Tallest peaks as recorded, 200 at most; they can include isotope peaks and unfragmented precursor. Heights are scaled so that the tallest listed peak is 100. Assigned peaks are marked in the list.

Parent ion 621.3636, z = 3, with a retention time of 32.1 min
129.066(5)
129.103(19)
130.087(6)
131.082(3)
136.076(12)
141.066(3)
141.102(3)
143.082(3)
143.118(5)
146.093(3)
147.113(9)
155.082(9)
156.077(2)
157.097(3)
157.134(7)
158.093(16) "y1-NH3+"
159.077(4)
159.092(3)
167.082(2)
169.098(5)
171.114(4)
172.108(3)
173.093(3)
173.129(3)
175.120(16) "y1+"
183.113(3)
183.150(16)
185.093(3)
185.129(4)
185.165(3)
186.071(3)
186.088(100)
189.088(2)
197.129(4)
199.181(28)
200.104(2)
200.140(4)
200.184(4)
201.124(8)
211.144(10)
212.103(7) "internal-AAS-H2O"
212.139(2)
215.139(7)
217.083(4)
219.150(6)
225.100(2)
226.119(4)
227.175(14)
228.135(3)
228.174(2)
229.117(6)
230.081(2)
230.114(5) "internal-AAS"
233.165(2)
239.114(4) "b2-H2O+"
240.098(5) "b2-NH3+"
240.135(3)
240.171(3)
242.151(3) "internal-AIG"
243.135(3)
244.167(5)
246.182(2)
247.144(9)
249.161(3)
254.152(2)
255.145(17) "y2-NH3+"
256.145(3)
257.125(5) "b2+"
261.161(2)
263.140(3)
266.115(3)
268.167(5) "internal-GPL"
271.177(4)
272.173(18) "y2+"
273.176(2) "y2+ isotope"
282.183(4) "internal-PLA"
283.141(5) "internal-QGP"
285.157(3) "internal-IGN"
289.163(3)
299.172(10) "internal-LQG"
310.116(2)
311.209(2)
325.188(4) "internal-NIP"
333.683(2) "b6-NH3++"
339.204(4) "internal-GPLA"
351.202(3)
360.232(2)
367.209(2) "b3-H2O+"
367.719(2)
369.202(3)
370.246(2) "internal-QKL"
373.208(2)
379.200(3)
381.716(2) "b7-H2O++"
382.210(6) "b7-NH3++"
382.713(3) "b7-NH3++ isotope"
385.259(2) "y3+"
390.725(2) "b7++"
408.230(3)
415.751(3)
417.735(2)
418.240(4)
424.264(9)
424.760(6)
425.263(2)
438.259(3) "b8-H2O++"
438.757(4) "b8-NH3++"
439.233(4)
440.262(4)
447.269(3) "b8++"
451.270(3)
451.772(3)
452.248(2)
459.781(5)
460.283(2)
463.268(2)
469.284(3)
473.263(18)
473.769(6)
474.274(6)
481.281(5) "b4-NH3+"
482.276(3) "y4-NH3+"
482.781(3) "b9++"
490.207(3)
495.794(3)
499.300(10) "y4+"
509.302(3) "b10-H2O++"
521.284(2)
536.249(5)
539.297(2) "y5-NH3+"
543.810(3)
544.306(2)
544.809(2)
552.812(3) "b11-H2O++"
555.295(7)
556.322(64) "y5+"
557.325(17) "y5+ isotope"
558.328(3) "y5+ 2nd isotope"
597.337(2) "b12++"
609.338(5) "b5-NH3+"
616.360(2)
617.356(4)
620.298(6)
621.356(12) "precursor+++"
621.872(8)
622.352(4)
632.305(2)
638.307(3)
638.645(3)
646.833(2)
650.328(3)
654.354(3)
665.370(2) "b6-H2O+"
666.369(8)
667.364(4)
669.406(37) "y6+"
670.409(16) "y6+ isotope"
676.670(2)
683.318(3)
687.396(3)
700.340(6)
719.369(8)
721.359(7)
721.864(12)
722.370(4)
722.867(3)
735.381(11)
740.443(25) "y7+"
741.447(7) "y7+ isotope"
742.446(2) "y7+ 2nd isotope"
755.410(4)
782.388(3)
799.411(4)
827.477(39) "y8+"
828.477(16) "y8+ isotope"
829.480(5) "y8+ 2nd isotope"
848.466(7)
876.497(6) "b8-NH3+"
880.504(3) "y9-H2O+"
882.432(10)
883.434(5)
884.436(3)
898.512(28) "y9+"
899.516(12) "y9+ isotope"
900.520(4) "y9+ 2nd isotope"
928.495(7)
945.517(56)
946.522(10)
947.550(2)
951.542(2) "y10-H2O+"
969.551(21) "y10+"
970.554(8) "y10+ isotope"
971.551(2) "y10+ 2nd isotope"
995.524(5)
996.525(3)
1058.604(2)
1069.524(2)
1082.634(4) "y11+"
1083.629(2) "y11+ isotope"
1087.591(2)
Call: QQKLQGPLAASAIGNIPR - 0.99
Mods: none
Elemental formula: C81H140N26O24
Theoretical neutral mass: 1861.0534 Da
Precursor mass error: +8.4 ppm
Intensity explained: 41%
Measured neutral mass: 1861.069 Da
Stretches of unproven order: K3-P7

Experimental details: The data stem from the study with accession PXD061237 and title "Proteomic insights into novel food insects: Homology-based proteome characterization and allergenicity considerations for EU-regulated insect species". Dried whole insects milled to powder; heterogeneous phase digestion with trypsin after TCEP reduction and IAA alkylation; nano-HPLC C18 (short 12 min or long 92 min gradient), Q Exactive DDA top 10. The sample: material: dried whole insect powder. Digest: trypsin. Acquired on Q Exactive HF.